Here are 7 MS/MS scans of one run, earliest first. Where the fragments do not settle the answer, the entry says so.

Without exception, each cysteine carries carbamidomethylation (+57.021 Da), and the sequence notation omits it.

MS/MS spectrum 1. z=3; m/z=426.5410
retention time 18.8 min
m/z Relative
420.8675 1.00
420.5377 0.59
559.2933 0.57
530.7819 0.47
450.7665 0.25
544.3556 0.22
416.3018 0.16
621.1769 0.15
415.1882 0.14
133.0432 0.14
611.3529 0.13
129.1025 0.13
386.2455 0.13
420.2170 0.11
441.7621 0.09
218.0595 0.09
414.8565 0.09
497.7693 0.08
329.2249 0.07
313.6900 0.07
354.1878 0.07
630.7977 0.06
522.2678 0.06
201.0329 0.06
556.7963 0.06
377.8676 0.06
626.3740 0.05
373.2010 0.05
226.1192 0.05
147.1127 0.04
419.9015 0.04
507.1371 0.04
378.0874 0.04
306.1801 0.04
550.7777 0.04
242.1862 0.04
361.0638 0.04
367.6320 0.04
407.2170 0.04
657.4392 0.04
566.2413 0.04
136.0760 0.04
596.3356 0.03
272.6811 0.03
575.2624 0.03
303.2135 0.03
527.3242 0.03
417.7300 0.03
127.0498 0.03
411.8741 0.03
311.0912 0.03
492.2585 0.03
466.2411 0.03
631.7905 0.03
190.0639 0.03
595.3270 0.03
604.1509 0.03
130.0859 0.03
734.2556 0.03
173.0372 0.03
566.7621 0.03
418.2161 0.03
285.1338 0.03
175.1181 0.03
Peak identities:
| m/z | ion |
|---|---|
| 147.1127 | y1 +K |
| 303.2135 | y2 +R |
| 416.3018 | y3 +L |
| 544.3556 | y4 +Q |
| 272.6811 | y4++ |
| 657.4392 | y5 +L |
| 329.2249 | y5++ |
| 386.2455 | y6++ +N |
| 450.7665 | y7++ +E |
| 530.7819 | y8++ +C |
| 354.1878 | y8+++ |
| 559.2933 | y9++ +G |
| 218.0595 | b2 +CG |
| 378.0874 | b3 +C |
| 507.1371 | b4 +E |
| 621.1769 | b5 +N |
| 734.2556 | b6 +L |
| 129.1025 | y1-H2O |
| 130.0859 | y1-NH3 |
| 527.3242 | y4-NH3 |
| 441.7621 | y7-H2O++ |
| 522.2678 | y8-NH3++ |
| 550.7777 | y9-NH3++ |
| 604.1509 | b5-NH3 |
| 133.0432 | a1 |
| 190.0639 | a2 |
| 420.5377 | precursor-H2O+++ |
| 420.8675 | precursor-NH3+++ |
Peptide call: CGCENLQLRK
Match confidence: 0.99
Calculated monoisotopic mass: 1276.6016 Da; Error: -0.4 ppm; Backbone bonds with an ion: 9 of 9; Neutral mass: 1276.601 Da

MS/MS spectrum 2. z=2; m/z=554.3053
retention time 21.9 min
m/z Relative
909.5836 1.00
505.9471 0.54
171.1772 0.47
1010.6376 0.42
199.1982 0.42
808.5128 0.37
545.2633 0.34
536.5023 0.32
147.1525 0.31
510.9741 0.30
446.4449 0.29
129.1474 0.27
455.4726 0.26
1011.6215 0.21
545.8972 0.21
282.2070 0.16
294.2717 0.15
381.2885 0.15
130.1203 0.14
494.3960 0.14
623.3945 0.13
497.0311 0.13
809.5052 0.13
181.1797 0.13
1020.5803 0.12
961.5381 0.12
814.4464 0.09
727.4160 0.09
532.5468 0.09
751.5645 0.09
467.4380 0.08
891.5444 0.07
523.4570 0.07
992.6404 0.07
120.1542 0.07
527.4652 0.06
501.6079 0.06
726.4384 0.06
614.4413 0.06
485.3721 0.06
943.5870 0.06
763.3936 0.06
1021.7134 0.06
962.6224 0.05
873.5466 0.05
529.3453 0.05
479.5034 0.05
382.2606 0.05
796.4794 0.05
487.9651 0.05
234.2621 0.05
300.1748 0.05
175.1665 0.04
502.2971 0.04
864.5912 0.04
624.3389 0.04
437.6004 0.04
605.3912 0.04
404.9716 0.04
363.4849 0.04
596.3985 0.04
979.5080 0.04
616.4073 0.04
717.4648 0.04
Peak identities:
| m/z | ion |
|---|---|
| 814.4464 | b8 |
Peptide call: PTTGKELSFK
Match confidence: 0.60
Neutral mass: 1106.596 Da

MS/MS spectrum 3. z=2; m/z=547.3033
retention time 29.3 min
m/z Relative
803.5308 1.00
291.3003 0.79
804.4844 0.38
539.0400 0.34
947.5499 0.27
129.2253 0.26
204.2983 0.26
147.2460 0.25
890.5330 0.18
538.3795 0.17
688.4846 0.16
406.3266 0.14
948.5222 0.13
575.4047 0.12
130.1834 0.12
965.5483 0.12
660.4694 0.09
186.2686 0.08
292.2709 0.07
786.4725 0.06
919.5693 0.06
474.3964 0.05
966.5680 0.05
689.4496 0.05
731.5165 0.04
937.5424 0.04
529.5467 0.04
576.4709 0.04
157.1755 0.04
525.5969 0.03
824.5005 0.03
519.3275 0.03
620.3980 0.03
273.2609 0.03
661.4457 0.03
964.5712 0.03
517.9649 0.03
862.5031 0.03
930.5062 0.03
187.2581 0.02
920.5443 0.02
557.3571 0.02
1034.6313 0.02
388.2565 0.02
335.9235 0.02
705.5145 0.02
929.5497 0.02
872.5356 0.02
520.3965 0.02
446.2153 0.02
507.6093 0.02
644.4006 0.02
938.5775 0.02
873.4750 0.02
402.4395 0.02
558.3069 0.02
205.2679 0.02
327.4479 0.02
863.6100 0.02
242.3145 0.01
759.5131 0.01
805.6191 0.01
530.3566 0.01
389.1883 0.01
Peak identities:
| m/z | ion |
|---|---|
| 558.3069 | b5-NH3 |
Peptide call: RLGFTIDSGK
Match confidence: 0.60
Neutral mass: 1092.592 Da

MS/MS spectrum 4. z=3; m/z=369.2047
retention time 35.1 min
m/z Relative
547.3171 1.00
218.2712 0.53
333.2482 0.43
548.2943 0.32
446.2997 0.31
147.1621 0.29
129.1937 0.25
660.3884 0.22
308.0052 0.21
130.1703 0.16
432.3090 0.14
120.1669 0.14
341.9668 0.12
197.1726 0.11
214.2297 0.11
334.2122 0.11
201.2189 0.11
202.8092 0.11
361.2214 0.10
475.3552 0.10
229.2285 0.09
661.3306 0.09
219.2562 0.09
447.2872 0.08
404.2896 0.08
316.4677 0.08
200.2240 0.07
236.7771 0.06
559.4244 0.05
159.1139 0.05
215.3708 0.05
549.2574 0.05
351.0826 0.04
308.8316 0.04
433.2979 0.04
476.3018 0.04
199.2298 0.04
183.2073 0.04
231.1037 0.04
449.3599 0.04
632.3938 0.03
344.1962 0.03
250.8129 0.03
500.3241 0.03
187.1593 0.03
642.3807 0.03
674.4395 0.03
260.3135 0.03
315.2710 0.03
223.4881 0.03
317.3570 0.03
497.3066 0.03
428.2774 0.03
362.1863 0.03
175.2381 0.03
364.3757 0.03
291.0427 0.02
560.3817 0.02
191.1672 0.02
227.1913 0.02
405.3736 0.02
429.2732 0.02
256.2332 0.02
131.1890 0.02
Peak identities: none
Peptide call: GRFADLLDAK
Match confidence: 0.60
Neutral mass: 1104.592 Da

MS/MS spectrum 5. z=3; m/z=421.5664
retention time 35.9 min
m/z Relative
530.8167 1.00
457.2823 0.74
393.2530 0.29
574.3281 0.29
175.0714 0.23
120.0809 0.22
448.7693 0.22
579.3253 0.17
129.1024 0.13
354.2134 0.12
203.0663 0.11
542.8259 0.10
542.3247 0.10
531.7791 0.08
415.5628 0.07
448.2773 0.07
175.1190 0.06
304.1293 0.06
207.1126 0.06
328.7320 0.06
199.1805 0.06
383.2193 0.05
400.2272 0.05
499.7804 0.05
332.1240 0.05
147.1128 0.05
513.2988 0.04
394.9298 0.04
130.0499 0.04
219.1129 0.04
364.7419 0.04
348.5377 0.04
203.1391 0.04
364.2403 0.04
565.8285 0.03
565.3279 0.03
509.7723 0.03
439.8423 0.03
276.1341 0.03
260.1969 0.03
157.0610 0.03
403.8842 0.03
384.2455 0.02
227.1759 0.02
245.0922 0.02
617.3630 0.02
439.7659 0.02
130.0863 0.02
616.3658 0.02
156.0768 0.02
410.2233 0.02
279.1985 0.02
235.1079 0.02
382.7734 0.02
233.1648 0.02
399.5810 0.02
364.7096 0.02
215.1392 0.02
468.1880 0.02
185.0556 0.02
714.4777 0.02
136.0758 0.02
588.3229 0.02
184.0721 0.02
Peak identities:
| m/z | ion |
|---|---|
| 175.1190 | y1 +R |
| 279.1985 | y4++ +ILR |
| 328.7320 | y5++ +V |
| 393.2530 | y6++ +E |
| 457.2823 | y7++ +Q |
| 530.8167 | y8++ +F |
| 354.2134 | y8+++ |
| 574.3281 | y9++ +S |
| 203.0663 | b2 +DS |
| 384.2455 | y6-H2O++ |
| 448.2773 | y7-H2O++ |
| 448.7693 | y7-NH3++ |
| 565.3279 | y9-H2O++ |
| 185.0556 | b2-H2O |
| 332.1240 | b3-H2O |
| 175.0714 | a2 |
| 415.5628 | precursor-H2O+++ |
| 199.1805 | internal-IL-CO |
| 207.1126 | internal-SF-CO |
| 227.1759 | internal-IL |
| 235.1079 | internal-SF |
| 276.1341 | internal-FQ |
| 120.0809 | imm(F) |
| 565.8285 | y9-H2O++ iso1 |
Peptide call: DSFQEVILRR
Match confidence: 0.99
Calculated monoisotopic mass: 1261.6779 Da; Error: -0.4 ppm; Backbone bonds with an ion: 7 of 9; Neutral mass: 1261.677 Da

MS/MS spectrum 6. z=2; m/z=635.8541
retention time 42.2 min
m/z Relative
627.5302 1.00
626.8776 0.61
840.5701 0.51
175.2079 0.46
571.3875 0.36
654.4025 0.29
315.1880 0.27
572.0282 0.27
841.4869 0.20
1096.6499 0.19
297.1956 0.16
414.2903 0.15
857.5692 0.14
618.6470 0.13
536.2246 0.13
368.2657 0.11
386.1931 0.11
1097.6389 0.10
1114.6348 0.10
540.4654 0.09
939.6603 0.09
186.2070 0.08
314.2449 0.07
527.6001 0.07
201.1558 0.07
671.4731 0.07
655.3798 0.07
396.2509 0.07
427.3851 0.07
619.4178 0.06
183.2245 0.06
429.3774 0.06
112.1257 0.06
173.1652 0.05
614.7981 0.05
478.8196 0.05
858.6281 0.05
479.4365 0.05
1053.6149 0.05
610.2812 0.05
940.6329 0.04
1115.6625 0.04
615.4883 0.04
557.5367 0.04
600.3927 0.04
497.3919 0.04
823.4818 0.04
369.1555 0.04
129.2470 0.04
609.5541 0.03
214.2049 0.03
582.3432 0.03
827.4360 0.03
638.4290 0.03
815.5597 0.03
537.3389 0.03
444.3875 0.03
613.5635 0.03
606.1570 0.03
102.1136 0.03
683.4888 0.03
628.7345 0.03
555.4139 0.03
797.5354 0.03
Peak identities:
| m/z | ion |
|---|---|
| 654.4025 | y5-NH3 |
| 1053.6149 | y8-NH3 |
Peptide call: EANVWNLLRR
Match confidence: 0.60
Neutral mass: 1269.694 Da

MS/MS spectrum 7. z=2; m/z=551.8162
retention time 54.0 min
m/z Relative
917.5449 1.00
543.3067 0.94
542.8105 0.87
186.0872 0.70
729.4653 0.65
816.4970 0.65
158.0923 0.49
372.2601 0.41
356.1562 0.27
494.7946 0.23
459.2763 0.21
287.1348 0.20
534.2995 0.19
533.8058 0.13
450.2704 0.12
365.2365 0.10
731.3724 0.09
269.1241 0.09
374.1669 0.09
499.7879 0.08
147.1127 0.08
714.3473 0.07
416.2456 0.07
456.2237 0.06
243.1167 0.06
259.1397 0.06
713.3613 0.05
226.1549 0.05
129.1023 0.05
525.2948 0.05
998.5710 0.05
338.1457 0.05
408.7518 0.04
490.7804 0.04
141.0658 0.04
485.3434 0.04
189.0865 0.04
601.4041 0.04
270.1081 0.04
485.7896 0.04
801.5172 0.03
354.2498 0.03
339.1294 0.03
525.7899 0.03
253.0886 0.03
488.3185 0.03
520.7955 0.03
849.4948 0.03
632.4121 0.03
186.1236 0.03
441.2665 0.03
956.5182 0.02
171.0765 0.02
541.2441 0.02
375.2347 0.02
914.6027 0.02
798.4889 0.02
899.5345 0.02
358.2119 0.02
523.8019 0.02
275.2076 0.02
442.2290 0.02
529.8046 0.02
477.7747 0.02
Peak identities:
| m/z | ion |
|---|---|
| 147.1127 | y1 +K |
| 275.2076 | y2 +K |
| 372.2601 | y3 +P |
| 485.3434 | y4 +L |
| 632.4121 | y5 +F |
| 729.4653 | y6 +P |
| 365.2365 | y6++ |
| 816.4970 | y7 +S |
| 408.7518 | y7++ |
| 917.5449 | y8 +T |
| 459.2763 | y8++ |
| 494.7946 | y9++ +A |
| 186.0872 | b2 +NA |
| 287.1348 | b3 +T |
| 374.1669 | b4 +S |
| 731.3724 | b7 +PFL |
| 956.5182 | b9 +PK |
| 129.1023 | y1-H2O |
| 354.2498 | y3-H2O |
| 798.4889 | y7-H2O |
| 899.5345 | y8-H2O |
| 450.2704 | y8-H2O++ |
| 485.7896 | y9-H2O++ |
| 269.1241 | b3-H2O |
| 270.1081 | b3-NH3 |
| 356.1562 | b4-H2O |
| 713.3613 | b7-H2O |
| 714.3473 | b7-NH3 |
| 158.0923 | a2 |
| 259.1397 | a3 |
| 542.8105 | precursor-H2O++ |
| 543.3067 | precursor-NH3++ |
| 171.0765 | internal-TS-H2O |
| 189.0865 | internal-TS |
| 226.1549 | internal-PK |
| 358.2119 | internal-PFL |
Peptide call: NATSPFLPKK
Match confidence: 0.99
Calculated monoisotopic mass: 1101.6182 Da; Error: -0.4 ppm; Backbone bonds with an ion: 9 of 9; Neutral mass: 1101.618 Da

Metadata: Recorded for this sample: run type: standard. Fragmentation technique: HCD. Sample: chemically synthesised peptides.